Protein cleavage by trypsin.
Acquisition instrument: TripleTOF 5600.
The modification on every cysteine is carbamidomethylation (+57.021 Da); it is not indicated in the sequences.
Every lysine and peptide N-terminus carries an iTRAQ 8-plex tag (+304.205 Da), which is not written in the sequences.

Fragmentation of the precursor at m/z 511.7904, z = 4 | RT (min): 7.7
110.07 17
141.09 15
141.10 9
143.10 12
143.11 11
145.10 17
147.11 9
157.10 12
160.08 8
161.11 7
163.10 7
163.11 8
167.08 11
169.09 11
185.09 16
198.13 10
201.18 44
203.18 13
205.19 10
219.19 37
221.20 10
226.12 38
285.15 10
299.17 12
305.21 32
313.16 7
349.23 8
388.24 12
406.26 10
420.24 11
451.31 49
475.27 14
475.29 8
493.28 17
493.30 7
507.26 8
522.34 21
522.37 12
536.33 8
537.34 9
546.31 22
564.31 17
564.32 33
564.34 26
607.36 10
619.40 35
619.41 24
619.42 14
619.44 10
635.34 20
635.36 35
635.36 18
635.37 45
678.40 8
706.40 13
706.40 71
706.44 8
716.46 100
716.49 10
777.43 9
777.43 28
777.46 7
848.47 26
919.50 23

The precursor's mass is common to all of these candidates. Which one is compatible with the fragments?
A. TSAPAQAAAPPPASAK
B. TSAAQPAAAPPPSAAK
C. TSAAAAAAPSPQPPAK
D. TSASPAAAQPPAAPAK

C
b and y ions matched in the spectrum: 7 for A, 7 for B, 12 for C and 6 for D.

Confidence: 0.99
Fragment assignments: intact tag at 305.21, b1 at 406.26, y1 at 451.31, b2-H2O at 475.29, b2 at 493.30, y2 at 522.34, a3 at 536.33, b3-H2O at 546.31, b3 at 564.32, a4 at 607.36, y3 at 619.41, b4 at 635.37, a5 at 678.40, b5 at 706.40, y4 at 716.46, b6 at 777.43, b7 at 848.47, b8 at 919.50